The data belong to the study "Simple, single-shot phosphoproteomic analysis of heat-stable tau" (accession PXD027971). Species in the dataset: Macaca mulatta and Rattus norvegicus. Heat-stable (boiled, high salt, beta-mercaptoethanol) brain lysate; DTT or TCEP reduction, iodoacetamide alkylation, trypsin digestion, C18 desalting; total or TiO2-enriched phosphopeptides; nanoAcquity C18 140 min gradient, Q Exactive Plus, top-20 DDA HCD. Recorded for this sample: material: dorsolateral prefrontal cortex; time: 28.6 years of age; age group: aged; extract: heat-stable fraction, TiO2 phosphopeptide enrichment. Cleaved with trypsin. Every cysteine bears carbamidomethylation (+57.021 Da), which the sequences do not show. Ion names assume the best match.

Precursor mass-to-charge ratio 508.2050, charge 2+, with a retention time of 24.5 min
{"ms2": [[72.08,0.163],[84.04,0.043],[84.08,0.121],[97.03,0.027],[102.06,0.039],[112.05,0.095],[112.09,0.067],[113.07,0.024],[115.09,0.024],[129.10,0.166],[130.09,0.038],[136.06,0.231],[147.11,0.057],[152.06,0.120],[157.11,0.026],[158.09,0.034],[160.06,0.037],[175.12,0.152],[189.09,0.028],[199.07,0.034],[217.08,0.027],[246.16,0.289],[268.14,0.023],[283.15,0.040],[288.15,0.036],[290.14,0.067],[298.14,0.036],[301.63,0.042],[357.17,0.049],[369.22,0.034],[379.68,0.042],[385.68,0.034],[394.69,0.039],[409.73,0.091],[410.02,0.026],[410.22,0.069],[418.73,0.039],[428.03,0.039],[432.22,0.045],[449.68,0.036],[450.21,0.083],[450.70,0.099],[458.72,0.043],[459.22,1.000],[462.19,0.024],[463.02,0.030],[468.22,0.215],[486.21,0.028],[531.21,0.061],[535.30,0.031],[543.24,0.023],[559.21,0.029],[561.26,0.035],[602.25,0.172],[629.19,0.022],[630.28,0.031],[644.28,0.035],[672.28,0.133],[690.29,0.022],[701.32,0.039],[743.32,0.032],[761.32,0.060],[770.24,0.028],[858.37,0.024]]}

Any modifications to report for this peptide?
Yes - phosphorylation on S3.

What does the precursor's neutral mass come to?
From (m/z − 1.00728) × 2 we get 1014.395 Da.

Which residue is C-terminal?
That is arginine (R).

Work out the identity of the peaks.
175.12	y1 +R
246.16	y2 +A
432.22	y4 +GE
561.26	y5 +E
288.15	b2 +RM
770.24	b6
157.11	y1-H2O
158.09	y1-NH3
630.28	y6-H3PO4
761.32	y7-H3PO4
357.17	b3-H3PO4
486.21	b4-H3PO4
543.24	b5-H3PO4
672.28	b6-H3PO4
743.32	b7-H3PO4
459.22	prec-H3PO4^2
84.04	immonium E-H2O
102.06	immonium E
112.09	immonium R-NH3

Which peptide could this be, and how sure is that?
RMS[+79.9663]EGEAR
Certainty: very strong, 99%